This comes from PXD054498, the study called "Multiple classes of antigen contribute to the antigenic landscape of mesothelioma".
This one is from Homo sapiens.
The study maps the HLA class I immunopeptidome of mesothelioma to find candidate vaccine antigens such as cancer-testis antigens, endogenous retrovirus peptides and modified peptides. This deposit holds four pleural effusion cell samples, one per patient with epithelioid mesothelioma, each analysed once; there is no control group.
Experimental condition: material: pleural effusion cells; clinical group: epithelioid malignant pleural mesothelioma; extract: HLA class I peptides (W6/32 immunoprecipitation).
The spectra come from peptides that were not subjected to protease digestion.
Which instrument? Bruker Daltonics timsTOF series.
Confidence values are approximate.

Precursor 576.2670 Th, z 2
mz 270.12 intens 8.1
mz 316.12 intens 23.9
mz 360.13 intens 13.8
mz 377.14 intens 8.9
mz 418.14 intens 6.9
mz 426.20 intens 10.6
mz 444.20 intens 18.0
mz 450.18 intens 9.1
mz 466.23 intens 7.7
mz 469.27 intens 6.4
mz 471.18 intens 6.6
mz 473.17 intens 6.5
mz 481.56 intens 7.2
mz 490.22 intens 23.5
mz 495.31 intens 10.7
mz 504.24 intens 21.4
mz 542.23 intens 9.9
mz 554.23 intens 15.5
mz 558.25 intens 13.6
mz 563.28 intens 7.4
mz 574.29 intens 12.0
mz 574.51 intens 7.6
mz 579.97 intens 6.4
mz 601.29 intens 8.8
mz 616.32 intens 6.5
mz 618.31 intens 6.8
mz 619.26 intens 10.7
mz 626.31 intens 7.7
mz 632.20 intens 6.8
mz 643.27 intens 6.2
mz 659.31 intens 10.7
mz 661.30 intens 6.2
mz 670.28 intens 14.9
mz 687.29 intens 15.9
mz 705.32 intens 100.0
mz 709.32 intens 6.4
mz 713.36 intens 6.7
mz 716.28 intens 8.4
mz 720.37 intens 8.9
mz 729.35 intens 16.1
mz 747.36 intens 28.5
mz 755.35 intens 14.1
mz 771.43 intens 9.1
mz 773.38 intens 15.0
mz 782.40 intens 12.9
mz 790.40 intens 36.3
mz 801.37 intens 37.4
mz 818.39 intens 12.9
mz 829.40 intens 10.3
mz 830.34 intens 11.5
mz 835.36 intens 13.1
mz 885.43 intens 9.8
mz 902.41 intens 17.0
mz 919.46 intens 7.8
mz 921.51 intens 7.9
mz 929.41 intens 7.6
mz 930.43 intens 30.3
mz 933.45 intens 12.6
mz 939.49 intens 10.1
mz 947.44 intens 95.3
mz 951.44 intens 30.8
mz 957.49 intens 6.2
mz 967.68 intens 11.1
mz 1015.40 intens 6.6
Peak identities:
- 951.44: y7
- 444.20: b4
- 558.25: b5
- 705.32: b6
- 818.39: b7
- 947.44: b8
- 316.12: y2-H2O
- 933.45: y7-H2O
- 426.20: b4-H2O
- 687.29: b6-H2O
- 801.37: b7-NH3
- 929.41: b8-H2O
- 930.43: b8-NH3
- 790.40: a7
- 377.14: internal-DNF
- 490.22: internal-DNFL
- 504.24: internal-NFLE
Matches: {"AEKDNFLEW": 0.99}
PTMs: none | Mass error: -8.7 ppm | Matched intensity: 52% | Protein: Large subunit GTPase 1 homolog (LSG1, Q9H089) | Position in protein: 131-139 | Taxon: Homo sapiens | Order not shown by the fragments: A1-E2, K3-D4